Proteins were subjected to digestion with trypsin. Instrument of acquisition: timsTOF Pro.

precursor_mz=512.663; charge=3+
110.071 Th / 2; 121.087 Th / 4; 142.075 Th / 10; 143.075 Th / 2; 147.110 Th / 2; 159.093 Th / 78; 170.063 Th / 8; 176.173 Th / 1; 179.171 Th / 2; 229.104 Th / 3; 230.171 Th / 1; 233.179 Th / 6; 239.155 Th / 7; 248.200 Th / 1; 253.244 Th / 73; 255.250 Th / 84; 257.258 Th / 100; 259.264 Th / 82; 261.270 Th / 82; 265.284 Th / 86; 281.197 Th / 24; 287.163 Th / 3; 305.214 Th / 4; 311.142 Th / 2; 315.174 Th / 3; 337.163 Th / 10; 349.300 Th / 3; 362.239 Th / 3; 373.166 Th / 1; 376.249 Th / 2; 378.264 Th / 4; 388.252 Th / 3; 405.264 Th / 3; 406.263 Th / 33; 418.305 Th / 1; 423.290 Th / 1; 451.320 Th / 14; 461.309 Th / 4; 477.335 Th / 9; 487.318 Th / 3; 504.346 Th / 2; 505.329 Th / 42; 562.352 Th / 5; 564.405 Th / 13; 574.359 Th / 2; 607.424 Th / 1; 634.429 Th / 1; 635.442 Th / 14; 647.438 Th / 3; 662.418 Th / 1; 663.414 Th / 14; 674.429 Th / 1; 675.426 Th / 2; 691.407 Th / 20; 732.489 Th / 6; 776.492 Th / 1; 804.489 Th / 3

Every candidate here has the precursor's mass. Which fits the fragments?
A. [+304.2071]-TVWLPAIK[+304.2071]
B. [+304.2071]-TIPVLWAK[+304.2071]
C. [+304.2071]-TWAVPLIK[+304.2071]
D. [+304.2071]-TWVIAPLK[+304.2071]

A; [+304.2071]-TVWLPAIK[+304.2071].

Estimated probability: 0.99
Fragment ions:
159.093,W immonium
505.329,b2
406.263,b1
691.407,b3
451.320,y1
663.414,a3
635.442,y3
564.405,y2
477.335,a2
732.489,y4
305.214,intact tag
378.264,a1
487.318,b2-H2O
804.489,b4
776.492,a4
423.290,y5 2+